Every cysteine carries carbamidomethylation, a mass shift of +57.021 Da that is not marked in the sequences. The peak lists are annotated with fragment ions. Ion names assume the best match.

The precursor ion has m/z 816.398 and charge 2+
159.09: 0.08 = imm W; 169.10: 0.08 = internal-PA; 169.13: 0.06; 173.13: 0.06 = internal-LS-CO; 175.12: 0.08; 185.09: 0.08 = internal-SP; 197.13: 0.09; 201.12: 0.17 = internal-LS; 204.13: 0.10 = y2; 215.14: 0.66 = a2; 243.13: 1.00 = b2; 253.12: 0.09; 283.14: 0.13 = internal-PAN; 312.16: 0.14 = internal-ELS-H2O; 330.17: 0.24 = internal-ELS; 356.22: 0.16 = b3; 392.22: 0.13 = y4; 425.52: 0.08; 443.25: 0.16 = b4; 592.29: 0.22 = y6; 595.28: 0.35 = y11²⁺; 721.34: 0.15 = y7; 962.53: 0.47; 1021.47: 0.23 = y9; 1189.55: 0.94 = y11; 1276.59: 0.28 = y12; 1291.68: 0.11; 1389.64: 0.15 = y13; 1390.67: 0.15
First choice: IELSPANWEAETSGK
Confidence in the match: 0.99
Alternatives: n/a
Theoretical neutral mass: 1630.7839 Da
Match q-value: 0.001
Source protein: Thioredoxin domain-containing protein (THAPSDRAFT_24932, B8CCU1)
Position in protein: 18-32
Order not shown by the fragments: I1-E2, P5-A6, N7-W8, A10-E11, T12-S13, G14-K15

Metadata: Recorded for this sample: organism: Thalassiosira pseudonana; strain: CCMP1335; material: whole cells; treatment: cobalt added (no zinc); time: log phase; medium: EDTA-buffered trace metal seawater medium. The digesting enzyme was trypsin. The data come from Q Exactive.